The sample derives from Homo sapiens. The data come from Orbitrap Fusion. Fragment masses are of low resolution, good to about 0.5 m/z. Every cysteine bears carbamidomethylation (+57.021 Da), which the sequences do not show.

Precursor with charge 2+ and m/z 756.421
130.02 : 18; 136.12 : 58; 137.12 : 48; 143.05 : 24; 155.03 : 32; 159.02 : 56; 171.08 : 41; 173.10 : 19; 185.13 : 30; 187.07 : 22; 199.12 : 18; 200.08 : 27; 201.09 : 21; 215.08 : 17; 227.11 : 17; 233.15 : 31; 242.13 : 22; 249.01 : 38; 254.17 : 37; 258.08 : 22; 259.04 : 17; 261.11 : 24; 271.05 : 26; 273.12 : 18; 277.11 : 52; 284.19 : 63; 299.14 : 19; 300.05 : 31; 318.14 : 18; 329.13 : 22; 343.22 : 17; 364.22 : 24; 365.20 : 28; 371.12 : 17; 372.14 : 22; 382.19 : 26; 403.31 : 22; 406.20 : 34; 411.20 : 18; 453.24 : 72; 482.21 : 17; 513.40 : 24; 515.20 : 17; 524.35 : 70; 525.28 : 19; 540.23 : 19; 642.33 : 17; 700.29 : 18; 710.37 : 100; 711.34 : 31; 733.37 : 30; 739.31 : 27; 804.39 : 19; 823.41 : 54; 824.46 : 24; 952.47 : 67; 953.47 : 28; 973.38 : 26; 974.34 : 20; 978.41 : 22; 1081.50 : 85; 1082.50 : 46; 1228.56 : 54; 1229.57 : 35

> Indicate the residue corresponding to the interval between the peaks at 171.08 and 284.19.
Spacing 113.11 -> leucine or isoleucine (L/I), residue mass 113.08.

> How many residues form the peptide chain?
13 residues long.

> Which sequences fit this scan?
1. LGLFEELWAAQVK(+8) [very strong, 99%]

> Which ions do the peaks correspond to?
143.05 [a2] | 155.03 [y1] | 159.02 [Imm-W] | 171.08 [b2] | 254.17 [y2] | 284.19 [b3] | 364.22 [y3-H2O] | 365.20 [y3-NH3] | 382.19 [y3] | 403.31 [a4] | 453.24 [y4] | 524.35 [y5] | 525.28 [y5 M+1] | 700.29 [y12²⁺] | 710.37 [y6] | 711.34 [y6 M+1] | 823.41 [y7] | 824.46 [y7 M+1] | 952.47 [y8] | 953.47 [y8 M+1] | 1081.50 [y9] | 1082.50 [y9 M+1] | 1228.56 [y10] | 1229.57 [y10 M+1]

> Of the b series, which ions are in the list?
b2 and b3.

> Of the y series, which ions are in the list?
y1, y2, y3, y4, y5, y6, y7, y8, y9, y10 and y12.

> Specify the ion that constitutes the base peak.
m/z 710.37 is y6: the last 6 residues (WAAQVK), charge 1+.